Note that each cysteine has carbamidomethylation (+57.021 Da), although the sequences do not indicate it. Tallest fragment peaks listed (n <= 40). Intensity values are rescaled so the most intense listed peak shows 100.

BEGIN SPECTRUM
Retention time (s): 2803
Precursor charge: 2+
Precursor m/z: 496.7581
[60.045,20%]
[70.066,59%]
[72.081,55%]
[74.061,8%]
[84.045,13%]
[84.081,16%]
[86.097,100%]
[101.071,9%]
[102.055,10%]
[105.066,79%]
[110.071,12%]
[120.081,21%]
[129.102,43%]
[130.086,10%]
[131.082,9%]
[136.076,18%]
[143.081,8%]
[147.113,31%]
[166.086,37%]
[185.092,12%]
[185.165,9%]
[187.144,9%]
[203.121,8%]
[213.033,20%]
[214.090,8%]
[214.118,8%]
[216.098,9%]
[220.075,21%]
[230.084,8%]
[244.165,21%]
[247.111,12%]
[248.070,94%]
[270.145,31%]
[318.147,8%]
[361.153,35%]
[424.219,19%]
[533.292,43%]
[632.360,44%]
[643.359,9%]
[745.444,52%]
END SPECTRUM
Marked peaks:
147.113 y1 +K
533.292 y5
632.360 y6 +V
745.444 y7 +L
248.070 b2 +SC
361.153 b3 +L
129.102 y1-H2O
130.086 y1-NH3
60.045 a1
220.075 a2
72.081 V immonium
84.045 E-H2O immonium
84.081 K-NH3 immonium
86.097 L/I immonium
102.055 E immonium
What it could be:
1) SCLVGSLEK	99%
Modified residues: only the fixed ones | Monoisotopic mass: 991.5008 Da | Precursor error: +0.8 ppm | Intensity explained: 56% | Backbone bonds with an ion: 4 of 8 | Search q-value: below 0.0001 | Protein match: Pre-mRNA-splicing factor RSE1 (CNAG_00464, J9VGV9) | Neutral mass: 991.502 Da | Order not fixed by the main ion series: S1-C2, G5-E8

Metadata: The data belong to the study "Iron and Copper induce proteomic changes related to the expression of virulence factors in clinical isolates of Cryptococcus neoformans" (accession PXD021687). Sample: Cryptococcus neoformans VNI. Recorded for this sample: strain: clinical isolate 2807 (VNI); material: cytoplasmic protein extract of yeast cells; medium: minimal medium. Protease: trypsin. Run on Q Exactive HF.